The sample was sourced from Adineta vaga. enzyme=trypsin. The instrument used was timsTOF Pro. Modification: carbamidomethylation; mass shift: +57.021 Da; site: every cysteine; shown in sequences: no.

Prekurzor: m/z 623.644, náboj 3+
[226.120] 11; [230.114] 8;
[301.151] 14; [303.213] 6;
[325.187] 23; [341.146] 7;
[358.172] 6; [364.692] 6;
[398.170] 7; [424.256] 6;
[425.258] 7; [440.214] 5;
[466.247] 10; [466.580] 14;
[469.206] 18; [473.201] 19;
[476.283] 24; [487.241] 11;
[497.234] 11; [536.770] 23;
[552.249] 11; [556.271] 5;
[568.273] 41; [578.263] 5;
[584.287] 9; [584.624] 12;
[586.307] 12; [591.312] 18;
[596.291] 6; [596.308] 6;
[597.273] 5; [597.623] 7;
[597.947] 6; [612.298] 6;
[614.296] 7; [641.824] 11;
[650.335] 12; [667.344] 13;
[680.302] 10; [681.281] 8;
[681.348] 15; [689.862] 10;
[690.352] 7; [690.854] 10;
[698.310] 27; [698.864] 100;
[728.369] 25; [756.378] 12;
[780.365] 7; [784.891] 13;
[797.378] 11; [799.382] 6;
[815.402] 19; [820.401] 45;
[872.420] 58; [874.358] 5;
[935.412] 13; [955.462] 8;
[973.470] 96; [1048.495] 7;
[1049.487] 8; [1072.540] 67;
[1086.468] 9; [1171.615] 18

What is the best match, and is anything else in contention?
TQAGDPQVVTGSHDSTIR - 99%

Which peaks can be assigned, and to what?
698.864 y13²⁺, 973.470 y9, 1072.540 y10, 872.420 y8, 820.401 y16²⁺, 698.310 b7, 728.369 y6, 476.283 y4, 325.187 internal PQV, 536.770 y10²⁺, 815.402 y7, 473.201 b5, 1171.615 y11, 591.312 y5, 301.151 b3, 784.891 y15²⁺, 756.378 y14²⁺, 586.307 y11²⁺, 650.335 y12²⁺, 552.249 b6-H2O, 797.378 b8, 226.120 internal PQ, 487.241 y9²⁺, 641.824 y12-NH3²⁺, 690.854 y13-NH3²⁺ M+1, 680.302 b7-H2O, 689.862 y13-H2O²⁺, 955.462 y9-H2O, 681.281 b7-NH3, 230.114 b2, 690.352 y13-NH3²⁺, 341.146 b4-NH3, 398.170 internal GDPQ, 424.256 internal PQVV, 358.172 b4, 364.692 y6²⁺, 440.214 internal DPQV

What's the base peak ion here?
That peak, m/z 698.864, is y13²⁺: the last 13 residues (PQVVTGSHDSTIR), charge 2+.